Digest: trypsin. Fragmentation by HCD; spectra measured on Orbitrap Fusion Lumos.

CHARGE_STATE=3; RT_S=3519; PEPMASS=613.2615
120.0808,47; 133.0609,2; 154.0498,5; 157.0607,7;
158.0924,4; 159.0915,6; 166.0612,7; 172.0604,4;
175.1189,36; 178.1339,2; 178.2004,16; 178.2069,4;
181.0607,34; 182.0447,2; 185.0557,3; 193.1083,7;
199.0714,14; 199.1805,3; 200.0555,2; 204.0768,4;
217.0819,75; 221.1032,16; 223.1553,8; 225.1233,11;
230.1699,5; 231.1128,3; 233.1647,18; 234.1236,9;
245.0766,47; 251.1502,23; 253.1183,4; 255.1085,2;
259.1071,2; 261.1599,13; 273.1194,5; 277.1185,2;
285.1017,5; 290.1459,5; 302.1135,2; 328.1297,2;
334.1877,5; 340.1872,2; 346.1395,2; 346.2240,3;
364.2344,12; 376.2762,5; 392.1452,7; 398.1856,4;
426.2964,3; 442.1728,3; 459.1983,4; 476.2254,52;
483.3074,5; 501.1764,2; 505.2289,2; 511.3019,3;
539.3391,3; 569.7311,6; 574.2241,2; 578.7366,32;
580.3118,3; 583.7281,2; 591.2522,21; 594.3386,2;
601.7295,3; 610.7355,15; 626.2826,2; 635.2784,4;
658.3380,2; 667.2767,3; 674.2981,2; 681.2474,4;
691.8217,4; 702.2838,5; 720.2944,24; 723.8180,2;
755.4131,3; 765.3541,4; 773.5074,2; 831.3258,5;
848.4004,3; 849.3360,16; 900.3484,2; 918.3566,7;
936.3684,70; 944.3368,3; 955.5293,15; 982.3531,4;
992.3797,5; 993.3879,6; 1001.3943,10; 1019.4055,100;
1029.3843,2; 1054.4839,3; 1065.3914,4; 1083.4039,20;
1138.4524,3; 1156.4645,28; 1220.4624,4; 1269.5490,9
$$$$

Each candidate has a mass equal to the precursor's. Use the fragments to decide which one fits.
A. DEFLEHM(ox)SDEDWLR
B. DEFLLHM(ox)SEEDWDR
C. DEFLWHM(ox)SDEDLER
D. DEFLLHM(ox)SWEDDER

The answer is B. Looking at matched b and y ions, we get 7 for A, 15 for B, 6 for C and 11 for D.

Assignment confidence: 99%
Annotated peaks: F immonium (120.0808); y1-NH3 (158.0924); W immonium (159.0915); y1 (175.1189); a2 (217.0819); int LH-CO (223.1553); int FL-CO (233.1647); b2 (245.0766); int LH (251.1502); int EF-H2O (259.1071); int FL (261.1599); y2-NH3 (273.1194); int EF (277.1185); int HM(ox) (285.1017); y2 (290.1459); int DW (302.1135); int LLH (364.2344); b3 (392.1452); int LHM(ox) (398.1856); y3-NH3 (459.1983); y3 (476.2254); int HM(ox)SE (501.1764); b4 (505.2289); int FLLH (511.3019); y4-NH3 (574.2241); y9-CH4SO^2+ (578.7366); y4 (591.2522); y9-H2O^2+ (601.7295); y9^2+ (610.7355); y10-CH4SO^2+ (635.2784); y10^2+ (667.2767); y11-CH4SO^2+ (691.8217); y5-H2O (702.2838); y5 (720.2944); y11^2+ (723.8180); y6-H2O (831.3258); y6 (849.3360); y7-H2O (918.3566); y7 (936.3684); y8-CH4SO (1019.4055); b9-CH4SO (1054.4839); y8-H2O (1065.3914); y8 (1083.4039); y9-CH4SO (1156.4645); y9 (1220.4624); y10-CH4SO (1269.5490)